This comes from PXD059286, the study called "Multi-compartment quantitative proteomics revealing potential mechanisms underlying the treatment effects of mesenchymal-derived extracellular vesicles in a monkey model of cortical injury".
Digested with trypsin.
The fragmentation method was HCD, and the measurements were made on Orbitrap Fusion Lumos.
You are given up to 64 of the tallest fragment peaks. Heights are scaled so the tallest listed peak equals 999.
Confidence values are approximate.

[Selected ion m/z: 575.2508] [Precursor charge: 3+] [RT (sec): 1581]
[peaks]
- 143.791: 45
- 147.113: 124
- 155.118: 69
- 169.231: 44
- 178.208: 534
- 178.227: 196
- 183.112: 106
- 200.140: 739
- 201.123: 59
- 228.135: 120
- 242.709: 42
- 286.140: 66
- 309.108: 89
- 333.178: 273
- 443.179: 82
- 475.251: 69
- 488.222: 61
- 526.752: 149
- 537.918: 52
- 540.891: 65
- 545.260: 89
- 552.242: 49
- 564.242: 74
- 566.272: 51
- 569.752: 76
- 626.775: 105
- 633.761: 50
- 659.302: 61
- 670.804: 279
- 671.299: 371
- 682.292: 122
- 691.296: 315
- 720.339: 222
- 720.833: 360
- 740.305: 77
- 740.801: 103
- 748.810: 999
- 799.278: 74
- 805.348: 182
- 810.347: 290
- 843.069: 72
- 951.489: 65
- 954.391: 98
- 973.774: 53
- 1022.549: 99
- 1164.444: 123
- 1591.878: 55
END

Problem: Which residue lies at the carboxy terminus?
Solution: It is lysine (K).

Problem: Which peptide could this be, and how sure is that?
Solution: NLDENYC(cam)RNPDGEK (confident, 99%)

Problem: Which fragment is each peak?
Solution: 147.113 y1 +K; 333.178 y3 +GE; 545.260 y5 +PD; 659.302 y6 +N; 488.222 y8 2+ +C(cam)R; 569.752 y9 2+ +Y; 626.775 y10 2+ +N; 691.296 y11 2+ +E; 748.810 y12 2+ +D; 805.348 y13 2+ +L; 228.135 b2 +NL; 682.292 y11-H2O 2+; 200.140 a2

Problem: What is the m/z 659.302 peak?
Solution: Peak at m/z 659.302, assigned y6: the last 6 residues (NPDGEK), charge 1+.

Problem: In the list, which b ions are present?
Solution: b2.

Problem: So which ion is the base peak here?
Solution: That's y12 2+ at m/z 748.810, in other words the last 12 residues (DENYCRNPDGEK), charge 2+.

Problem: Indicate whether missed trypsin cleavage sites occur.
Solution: 1 left uncut: after R8.